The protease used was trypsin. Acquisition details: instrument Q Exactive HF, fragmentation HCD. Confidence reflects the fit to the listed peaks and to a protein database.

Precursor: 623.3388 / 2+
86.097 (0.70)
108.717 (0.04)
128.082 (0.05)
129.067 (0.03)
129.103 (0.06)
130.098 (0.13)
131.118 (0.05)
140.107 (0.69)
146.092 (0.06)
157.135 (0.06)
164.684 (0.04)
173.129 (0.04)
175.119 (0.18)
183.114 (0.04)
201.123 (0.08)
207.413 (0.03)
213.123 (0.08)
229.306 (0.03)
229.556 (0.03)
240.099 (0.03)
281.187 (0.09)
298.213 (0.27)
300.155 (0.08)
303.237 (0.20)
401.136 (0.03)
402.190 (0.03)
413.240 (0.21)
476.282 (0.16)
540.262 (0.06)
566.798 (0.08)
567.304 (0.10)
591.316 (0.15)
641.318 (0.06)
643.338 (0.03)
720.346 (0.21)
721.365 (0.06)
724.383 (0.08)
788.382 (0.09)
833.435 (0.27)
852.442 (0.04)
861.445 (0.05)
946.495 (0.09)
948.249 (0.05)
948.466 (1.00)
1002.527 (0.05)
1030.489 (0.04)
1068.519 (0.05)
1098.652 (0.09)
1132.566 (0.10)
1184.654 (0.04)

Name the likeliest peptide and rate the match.
#1 LK[+56.0262]DLEDSTLR | fairly high, 90%

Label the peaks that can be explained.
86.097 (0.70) Imm-L/I
108.717 (0.04) unknown
128.082 (0.05) unknown
129.067 (0.03) unknown
129.103 (0.06) unknown
130.098 (0.13) unknown
131.118 (0.05) unknown
140.107 (0.69) unknown
146.092 (0.06) unknown
157.135 (0.06) unknown
164.684 (0.04) unknown
173.129 (0.04) unknown
175.119 (0.18) y1
183.114 (0.04) unknown
201.123 (0.08) unknown
207.413 (0.03) unknown
213.123 (0.08) unknown
229.306 (0.03) unknown
229.556 (0.03) unknown
240.099 (0.03) unknown
281.187 (0.09) b2-NH3
298.213 (0.27) b2
300.155 (0.08) int. K[+56.0262]D
303.237 (0.20) unknown
401.136 (0.03) unknown
402.190 (0.03) unknown
413.240 (0.21) b3
476.282 (0.16) y4
540.262 (0.06) unknown
566.798 (0.08) y9++
567.304 (0.10) y9++ M+1
591.316 (0.15) y5
641.318 (0.06) unknown
643.338 (0.03) unknown
720.346 (0.21) y6
721.365 (0.06) unknown
724.383 (0.08) unknown
788.382 (0.09) unknown
833.435 (0.27) y7
852.442 (0.04) unknown
861.445 (0.05) unknown
946.495 (0.09) unknown
948.249 (0.05) unknown
948.466 (1.00) y8
1002.527 (0.05) unknown
1030.489 (0.04) unknown
1068.519 (0.05) unknown
1098.652 (0.09) unknown
1132.566 (0.10) unknown
1184.654 (0.04) unknown